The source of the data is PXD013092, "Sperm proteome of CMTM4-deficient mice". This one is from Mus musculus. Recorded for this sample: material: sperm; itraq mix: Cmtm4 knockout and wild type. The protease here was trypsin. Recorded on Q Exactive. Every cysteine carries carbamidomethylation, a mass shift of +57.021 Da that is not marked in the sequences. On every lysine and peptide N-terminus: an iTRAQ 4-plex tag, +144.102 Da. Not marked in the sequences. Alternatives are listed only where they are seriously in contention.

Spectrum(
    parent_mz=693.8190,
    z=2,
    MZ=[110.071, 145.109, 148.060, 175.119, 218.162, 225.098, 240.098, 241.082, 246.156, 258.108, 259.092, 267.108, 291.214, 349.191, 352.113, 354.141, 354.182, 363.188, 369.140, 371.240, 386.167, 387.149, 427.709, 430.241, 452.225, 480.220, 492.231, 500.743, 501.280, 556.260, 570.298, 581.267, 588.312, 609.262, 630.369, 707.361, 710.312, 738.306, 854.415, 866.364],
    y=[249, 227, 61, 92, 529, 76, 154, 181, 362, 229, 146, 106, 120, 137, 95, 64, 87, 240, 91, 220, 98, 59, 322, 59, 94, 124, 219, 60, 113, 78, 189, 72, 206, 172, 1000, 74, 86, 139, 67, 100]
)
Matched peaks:
y1 +E: 148.060
b1 +T: 246.156
b3 +PS: 430.241
b4 +A: 501.280
b5 +S: 588.312
b6^2 +H: 363.188
b7 +E: 854.415
b7^2: 427.709
b8^2 +E: 492.231
b9^2 +Q: 556.260
y2-18: 258.108
y2-17: 259.092
y3-18: 386.167
y3-17: 387.149
b5-18: 570.298
b6-18: 707.361
b6-18^2: 354.182
a1: 218.162
int(SH): 225.098
int(HE): 267.108
int(SHE): 354.141
int(PSASH): 480.220
int(PSASHE): 609.262
imm(H): 110.071
whole tag: 145.109
Best candidate: TPSASHEEQQE
Conf.: very high, 99%
Precursor error: +3.9 ppm
Matched intensity: 61%
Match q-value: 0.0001
Taxon: Mus musculus
Observed mass: 1385.623 Da